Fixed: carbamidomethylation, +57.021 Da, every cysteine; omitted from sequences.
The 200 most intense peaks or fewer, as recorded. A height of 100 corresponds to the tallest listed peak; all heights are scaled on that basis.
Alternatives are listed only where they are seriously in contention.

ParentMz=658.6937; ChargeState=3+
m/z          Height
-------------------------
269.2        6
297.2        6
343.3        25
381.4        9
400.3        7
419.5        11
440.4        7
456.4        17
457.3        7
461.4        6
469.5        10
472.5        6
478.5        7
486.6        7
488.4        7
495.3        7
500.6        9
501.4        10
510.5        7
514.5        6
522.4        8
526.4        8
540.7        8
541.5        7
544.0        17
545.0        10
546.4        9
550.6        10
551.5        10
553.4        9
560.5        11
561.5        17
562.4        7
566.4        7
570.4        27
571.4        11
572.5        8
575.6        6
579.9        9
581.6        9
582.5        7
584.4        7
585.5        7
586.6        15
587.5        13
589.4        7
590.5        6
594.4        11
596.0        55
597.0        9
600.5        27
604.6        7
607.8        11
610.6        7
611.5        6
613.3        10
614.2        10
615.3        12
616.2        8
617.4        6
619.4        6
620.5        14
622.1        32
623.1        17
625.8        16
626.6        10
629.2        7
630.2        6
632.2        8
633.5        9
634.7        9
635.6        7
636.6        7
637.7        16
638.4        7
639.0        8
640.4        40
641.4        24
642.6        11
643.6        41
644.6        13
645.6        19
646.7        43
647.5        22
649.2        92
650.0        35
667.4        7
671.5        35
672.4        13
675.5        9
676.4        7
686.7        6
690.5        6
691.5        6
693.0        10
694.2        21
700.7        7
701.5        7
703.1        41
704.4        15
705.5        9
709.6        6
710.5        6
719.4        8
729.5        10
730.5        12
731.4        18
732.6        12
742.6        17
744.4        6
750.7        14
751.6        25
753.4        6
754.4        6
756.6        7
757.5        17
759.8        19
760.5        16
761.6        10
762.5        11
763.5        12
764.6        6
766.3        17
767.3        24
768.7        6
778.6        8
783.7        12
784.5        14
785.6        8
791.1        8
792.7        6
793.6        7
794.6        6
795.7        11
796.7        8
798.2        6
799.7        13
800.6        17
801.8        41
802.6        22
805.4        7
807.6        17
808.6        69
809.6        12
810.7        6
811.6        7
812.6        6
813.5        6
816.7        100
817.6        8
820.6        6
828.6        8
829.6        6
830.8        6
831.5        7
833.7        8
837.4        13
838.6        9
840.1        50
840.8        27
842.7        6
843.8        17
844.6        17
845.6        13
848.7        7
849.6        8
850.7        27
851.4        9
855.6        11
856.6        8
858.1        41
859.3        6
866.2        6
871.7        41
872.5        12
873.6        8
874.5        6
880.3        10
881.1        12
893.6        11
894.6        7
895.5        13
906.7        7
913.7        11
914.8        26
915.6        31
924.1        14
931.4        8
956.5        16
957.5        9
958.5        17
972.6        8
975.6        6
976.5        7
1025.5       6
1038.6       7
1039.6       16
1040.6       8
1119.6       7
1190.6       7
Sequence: TIGEVKNDVYALTNLPAR, near certain
Calculated mass: 1973.0582 Da | Precursor error: +0.5 ppm | Matched intensity: 17% | Observed mass: 1973.059 Da
Labelled peaks:
816.7 → b15++
596.0 → b11++
703.1 → b13++
643.6 → b12-H2O++
671.5 → y6
570.4 → y5
343.3 → y3
742.6 → b7
456.4 → y4
956.5 → b9
784.5 → y7
672.4 → y6 isotope
560.5 → b10++
571.4 → y5 isotope
855.6 → y8
957.5 → b9 isotope
785.6 → y7 isotope
1119.6 → b10
457.3 → y4 isotope

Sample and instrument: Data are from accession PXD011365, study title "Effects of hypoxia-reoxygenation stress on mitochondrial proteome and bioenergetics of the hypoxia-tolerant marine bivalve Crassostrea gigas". The sample analysed here came from Magallana gigas. Experimental condition: material: gill mitochondria; extract: phosphoprotein-enriched mitochondrial proteins. Cleavage enzyme: trypsin. The fragment scans are low resolution (about ±0.5 m/z).